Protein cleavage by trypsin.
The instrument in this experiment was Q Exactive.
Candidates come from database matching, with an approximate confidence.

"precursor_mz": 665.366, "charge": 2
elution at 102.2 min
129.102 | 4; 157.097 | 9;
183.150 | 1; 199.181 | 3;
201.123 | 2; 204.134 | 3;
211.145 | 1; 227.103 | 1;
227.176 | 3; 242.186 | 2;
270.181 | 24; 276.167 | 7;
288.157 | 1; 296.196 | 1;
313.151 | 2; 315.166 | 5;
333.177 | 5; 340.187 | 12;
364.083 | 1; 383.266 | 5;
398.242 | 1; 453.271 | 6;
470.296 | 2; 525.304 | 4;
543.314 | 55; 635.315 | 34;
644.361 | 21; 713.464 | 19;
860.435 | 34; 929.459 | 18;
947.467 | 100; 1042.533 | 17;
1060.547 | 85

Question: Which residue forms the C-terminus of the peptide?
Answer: It is lysine (K).

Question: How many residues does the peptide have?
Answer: 12 residues in total.

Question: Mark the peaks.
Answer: y9 at 947.467 | y10 at 1060.547 | y5 at 543.314 | y8 at 860.435 | b2 at 270.181 | y6 at 644.361 | y9-H2O at 929.459 | y10-H2O at 1042.533 | int PIE at 340.187 | b1 at 157.097 | y3-H2O at 315.166 | y3 at 333.177 | b3 at 383.266 | y5-H2O at 525.304 | a1 at 129.102 | y2 at 204.134 | int LL at 227.176 | int LL-CO at 199.181 | b4 at 470.296 | int LS at 201.123 | a2 at 242.186 | int PI at 211.145 | int LSS at 288.157 | int PI-CO at 183.150

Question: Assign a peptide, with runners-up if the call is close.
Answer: [Carbamyl]-LLLSSETPIEGK
Confidence: 85%

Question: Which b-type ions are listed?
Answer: b1, b2, b3 and b4.

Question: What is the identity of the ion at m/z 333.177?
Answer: m/z 333.177 represents y3, namely the last 3 residues (EGK), charge 1+.